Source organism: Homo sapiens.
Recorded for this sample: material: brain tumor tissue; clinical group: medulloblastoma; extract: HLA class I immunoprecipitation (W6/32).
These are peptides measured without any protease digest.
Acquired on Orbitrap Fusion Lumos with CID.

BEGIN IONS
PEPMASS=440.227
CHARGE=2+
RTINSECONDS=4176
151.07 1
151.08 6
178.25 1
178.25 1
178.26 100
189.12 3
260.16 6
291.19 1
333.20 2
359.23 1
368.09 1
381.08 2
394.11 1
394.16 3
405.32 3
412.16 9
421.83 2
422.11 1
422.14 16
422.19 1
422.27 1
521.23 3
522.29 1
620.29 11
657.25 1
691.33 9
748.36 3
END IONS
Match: DEIYVAGL [0.98]
Calculated mass: 878.4385 Da
Intensity explained: 19%
Bond coverage: 5 of 7
Organism: Homo sapiens
Precursor neutral mass: 878.439 Da
Order not fixed by the main ion series: D1-I3
Interpreted peaks: y2 189.12; y3 260.16; y4 359.23; b4 521.23; y5 522.29; b5 620.29; b6 691.33; b7 748.36